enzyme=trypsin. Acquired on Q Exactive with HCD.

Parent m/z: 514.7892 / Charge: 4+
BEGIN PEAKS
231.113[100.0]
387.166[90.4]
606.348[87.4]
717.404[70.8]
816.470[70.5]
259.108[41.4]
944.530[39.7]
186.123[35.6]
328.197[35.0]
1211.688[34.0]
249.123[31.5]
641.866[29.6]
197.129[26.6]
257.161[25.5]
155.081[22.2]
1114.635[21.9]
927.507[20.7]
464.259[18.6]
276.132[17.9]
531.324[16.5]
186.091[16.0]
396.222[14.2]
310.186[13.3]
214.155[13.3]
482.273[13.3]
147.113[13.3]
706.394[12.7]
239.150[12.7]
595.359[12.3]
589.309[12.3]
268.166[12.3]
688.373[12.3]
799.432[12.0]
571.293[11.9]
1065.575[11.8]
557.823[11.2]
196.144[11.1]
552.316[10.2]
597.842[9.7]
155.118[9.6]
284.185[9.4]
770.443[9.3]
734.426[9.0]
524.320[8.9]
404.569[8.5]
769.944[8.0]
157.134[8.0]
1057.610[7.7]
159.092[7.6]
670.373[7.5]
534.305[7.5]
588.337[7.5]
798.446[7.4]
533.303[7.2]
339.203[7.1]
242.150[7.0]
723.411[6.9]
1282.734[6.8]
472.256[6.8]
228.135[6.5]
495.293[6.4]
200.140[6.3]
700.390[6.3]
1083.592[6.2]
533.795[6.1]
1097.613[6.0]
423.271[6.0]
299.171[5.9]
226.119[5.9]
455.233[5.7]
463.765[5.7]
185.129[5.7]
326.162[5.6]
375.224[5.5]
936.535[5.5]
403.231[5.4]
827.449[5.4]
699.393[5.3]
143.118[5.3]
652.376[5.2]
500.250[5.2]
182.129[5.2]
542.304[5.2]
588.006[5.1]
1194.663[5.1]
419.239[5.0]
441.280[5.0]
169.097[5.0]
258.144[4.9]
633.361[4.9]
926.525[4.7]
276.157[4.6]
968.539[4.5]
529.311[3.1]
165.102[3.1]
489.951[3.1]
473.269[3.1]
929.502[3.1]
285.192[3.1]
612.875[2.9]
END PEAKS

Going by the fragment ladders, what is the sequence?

The precursor has m/z 514.7892 and charge 4+, which gives a neutral mass of 2055.128 Da.

With water plus a proton (19.018) as the starting point, the y ladder from the C-terminus reads:
y1 147.113: +128.095 = K
y2 276.157: +129.044 = E
y3 375.224: +99.067 = V
y4 531.324: +156.100 = R
y5 717.404: +186.080 = W
y6 816.470: +99.066 = V
y7 944.530: +128.060 = Q
y8 1057.610: +113.080 = L/I
y9 1114.635: +57.025 = G
y10 1211.688: +97.053 = P
y11 1282.734: +71.046 = A
Spacing between the final y ion and MH+: 773.40 = an unread stretch

What the steps support is (773.40 Da)APGLQVWRVEK; they leave the rest open. Read L as L or I.

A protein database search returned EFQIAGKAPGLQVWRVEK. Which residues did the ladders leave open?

EFQIAGK accounts for the 773.40 gap (calc. 773.407).
The whole peptide comes to 2055.127 Da, against 2055.128 measured.

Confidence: 0.99
Fragment annotation:
147.113  y1
276.157  y2
375.224  y3
531.324  y4
717.404  y5
816.470  y6
944.530  y7
1057.610  y8
529.311  y8^2
1114.635  y9
557.823  y9^2
1211.688  y10
606.348  y10^2
404.569  y10^3
1282.734  y11
641.866  y11^2
734.426  y13^2
489.951  y13^3
769.944  y14^2
670.373  b13^2
258.144  y2-18
257.161  y4-18^2
699.393  y5-18
926.525  y7-18
927.507  y7-17
463.765  y7-18^2
464.259  y7-17^2
1097.613  y9-17
1194.663  y10-17
259.108  b2-18
387.166  b3-18
500.250  b4-18
571.293  b5-18
827.449  b8-18
249.123  a2
155.081  internal PG
157.134  internal IA-28
169.097  internal AP
185.129  internal IA
186.123  internal GK
200.140  internal KA
214.155  internal QI-28
226.119  internal APG
228.135  internal QV
242.150  internal QI
268.166  internal PGL
276.132  internal FQ
299.171  internal GLQ
328.197  internal AGKA
339.203  internal APGL
396.222  internal PGLQ
495.293  internal PGLQV
159.092  imm(W)
770.443  y14^2 13C